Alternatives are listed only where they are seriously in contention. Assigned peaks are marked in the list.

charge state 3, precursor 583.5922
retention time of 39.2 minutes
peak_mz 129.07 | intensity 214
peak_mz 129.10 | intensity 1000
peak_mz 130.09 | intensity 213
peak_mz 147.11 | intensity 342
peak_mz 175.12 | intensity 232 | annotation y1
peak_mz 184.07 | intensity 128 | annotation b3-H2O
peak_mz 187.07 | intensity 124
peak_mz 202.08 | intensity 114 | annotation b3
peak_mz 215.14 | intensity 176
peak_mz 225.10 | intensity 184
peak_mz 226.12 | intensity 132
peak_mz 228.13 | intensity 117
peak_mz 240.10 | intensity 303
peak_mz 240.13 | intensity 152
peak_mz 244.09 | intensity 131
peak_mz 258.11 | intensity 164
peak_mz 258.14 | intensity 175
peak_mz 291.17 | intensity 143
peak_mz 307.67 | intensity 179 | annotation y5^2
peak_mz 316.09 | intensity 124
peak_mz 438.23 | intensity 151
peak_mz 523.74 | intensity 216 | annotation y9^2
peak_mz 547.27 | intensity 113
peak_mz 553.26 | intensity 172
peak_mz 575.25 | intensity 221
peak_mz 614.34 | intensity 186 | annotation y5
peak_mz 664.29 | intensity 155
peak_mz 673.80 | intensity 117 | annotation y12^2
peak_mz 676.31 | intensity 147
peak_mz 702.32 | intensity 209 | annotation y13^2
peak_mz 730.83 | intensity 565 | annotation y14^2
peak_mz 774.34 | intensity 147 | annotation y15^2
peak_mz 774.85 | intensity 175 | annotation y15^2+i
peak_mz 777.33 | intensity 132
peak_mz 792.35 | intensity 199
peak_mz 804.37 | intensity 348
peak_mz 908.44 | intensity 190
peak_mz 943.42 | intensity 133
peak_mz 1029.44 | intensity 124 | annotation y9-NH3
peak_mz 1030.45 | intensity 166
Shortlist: {"GGSSGGSNVGMEDGERPR": 0.90}
Modifications: none; Elemental formula: C66H109N25O29S; Precursor error: +0.2 ppm; Intensity explained: 29%; Backbone bonds with an ion: 7 of 17; Measured neutral mass: 1747.755 Da

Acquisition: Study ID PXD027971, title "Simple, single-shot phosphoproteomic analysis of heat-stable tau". The study's record names Macaca mulatta and Rattus norvegicus. Conditions of this sample: material: dorsolateral prefrontal cortex; time: 25.3 years of age; age group: aged; extract: heat-stable fraction, total lysate (unenriched). The protein sample was treated with trypsin for digestion. What were the spectra measured on? Q Exactive.